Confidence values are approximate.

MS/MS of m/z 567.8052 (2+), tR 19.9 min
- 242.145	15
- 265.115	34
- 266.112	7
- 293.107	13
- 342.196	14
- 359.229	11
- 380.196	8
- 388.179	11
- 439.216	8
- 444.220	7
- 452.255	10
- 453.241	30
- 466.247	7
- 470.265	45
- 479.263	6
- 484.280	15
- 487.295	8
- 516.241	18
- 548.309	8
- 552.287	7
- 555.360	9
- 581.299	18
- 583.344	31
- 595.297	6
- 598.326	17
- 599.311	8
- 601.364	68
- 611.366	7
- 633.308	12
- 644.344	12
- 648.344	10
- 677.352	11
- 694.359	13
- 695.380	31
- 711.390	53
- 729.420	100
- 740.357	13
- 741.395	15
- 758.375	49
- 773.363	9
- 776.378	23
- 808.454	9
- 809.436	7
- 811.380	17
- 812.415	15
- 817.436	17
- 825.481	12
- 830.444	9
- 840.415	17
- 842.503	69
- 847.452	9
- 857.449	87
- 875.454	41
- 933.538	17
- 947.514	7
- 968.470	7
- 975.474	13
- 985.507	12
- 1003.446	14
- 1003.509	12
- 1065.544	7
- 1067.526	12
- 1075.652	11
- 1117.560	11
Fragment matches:
359.23 y3
601.36 y5
729.42 y6
842.50 y7
293.11 b2
776.38 b6
875.45 b7
1003.51 b8
242.15 y2-H2O
342.20 y3-NH3
825.48 y7-NH3
388.18 b3-H2O
516.24 b4-H2O
644.34 b5-H2O
758.38 b6-H2O
857.45 b7-H2O
985.51 b8-H2O
265.12 a2
847.45 a7
470.27 QKNV internal
484.28 IQKN internal
Candidates, best first:
1. EYIQKNVQL	almost certain
Calculated mass: 1133.6081 Da
Mass error: -10.8 ppm
Explained intensity: 55%
Bond coverage: 6 of 8
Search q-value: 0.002
Residues whose order the peaks leave open: E1-Y2, K5-N6

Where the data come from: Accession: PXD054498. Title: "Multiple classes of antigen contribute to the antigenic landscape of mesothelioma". Derived from Homo sapiens. The sample: material: pleural effusion cells; clinical group: epithelioid malignant pleural mesothelioma; extract: HLA class I peptides (W6/32 immunoprecipitation). No protease step here; the peptides were measured undigested. Data acquired on Bruker Daltonics timsTOF series.